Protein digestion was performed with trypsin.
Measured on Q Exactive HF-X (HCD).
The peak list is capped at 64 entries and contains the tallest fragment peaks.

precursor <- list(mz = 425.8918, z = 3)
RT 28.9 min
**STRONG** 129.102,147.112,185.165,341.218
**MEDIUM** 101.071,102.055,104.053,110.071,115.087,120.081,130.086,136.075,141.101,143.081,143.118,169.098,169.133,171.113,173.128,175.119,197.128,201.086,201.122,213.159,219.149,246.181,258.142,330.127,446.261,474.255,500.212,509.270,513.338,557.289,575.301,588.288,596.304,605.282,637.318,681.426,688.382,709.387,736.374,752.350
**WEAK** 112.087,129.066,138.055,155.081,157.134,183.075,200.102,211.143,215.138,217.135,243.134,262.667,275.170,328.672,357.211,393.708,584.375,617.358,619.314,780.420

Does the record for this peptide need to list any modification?
No, none to report.

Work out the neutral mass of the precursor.
1274.654 Da, i.e. (m/z − 1.00728) × 3.

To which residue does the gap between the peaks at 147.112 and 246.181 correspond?
The interval measures 99.069 and matches valine (V), residue mass 99.068.

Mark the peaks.
147.112 -> y_1 | 246.181 -> y_2 | 446.261 -> y_4 | 575.301 -> y_5 | 688.382 -> y_6 | 588.288 -> b_5 | 129.102 -> y_1-H2O | 130.086 -> y_1-NH3 | 357.211 -> y_3-H2O | 557.289 -> y_5-H2O | 101.071 -> imm. Q | 102.055 -> imm. E | 104.053 -> imm. M

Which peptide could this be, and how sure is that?
1) MKEAQLEAEVK - 99%

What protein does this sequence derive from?
Golgi-associated PDZ and coiled-coil motif-containing protein (GOPC, Q9HD26), residues 170 to 180.

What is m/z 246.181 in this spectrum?
m/z 246.181: y_2, the last 2 residues (VK), charge 1+.

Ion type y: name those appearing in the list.
y1, y2, y4, y5 and y6.